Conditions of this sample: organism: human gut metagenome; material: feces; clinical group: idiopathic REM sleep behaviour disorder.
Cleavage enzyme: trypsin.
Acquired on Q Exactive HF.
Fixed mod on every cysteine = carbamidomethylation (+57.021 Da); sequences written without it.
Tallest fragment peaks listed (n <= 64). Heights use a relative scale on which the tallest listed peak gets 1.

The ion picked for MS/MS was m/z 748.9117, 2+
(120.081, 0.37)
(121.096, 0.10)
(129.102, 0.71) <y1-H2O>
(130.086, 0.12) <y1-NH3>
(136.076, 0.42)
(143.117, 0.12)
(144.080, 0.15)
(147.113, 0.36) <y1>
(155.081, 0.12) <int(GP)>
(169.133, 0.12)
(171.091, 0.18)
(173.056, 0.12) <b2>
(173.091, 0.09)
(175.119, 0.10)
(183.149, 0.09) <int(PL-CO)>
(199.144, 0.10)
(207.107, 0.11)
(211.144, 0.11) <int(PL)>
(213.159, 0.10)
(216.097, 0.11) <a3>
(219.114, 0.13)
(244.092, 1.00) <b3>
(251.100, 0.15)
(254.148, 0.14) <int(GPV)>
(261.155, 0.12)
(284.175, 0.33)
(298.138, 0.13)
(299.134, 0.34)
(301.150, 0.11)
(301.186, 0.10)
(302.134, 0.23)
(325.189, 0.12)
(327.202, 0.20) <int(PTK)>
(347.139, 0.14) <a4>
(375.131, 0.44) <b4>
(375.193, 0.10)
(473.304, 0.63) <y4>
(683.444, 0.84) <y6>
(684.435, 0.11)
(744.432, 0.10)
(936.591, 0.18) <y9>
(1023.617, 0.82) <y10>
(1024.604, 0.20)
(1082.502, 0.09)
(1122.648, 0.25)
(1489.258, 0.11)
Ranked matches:
#1 N[Deamidated]GAMVSGPVPLPTKK, probability 0.98
Elemental formula: C66H113N17O20S | Monoisotopic mass: 1495.8069 Da | Precursor mass error: +1.3 ppm | Bonds covered: 8 of 14 | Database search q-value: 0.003 | Observed mass: 1495.809 Da | Residues whose order the peaks leave open: N1-G2, G7-V9, P10-L11, P12-K14